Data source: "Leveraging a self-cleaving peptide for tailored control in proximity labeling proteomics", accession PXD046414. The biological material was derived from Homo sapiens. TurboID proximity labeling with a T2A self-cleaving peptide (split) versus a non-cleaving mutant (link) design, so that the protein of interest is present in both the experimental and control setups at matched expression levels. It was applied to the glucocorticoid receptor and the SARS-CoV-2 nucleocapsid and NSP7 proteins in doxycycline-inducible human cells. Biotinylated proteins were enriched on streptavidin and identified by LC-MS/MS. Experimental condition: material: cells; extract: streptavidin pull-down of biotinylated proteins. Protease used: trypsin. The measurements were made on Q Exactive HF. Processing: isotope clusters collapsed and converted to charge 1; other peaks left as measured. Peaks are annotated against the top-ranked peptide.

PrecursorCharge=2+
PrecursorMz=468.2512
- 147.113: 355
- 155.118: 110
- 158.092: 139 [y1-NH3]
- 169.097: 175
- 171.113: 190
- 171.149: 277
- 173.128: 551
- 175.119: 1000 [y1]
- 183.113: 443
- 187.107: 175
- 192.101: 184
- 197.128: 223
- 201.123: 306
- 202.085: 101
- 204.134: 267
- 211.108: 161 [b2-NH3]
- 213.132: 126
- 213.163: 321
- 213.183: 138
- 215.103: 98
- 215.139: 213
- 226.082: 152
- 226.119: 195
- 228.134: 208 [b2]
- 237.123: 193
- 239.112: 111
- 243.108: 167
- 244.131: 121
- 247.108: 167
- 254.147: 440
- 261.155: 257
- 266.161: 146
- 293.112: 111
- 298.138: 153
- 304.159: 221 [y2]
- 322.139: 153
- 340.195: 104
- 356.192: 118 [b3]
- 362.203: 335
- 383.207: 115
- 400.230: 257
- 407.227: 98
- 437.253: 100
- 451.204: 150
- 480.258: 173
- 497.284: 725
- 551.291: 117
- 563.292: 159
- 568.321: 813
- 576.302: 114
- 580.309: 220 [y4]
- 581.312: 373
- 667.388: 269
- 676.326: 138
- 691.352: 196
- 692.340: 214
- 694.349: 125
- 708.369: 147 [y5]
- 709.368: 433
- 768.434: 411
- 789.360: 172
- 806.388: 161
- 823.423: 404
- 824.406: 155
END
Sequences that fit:
1. LNQLYER, 90%
PTMs: none
Monoisotopic mass: 934.4872 Da
Mass error: +0.7 ppm
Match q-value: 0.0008
Source protein: Pre-mRNA-splicing factor SYF1 (XAB2, Q9HCS7)
Protein positions: 53-59
Organism: Homo sapiens
Order not shown by the fragments: L1-N2, L4-Y5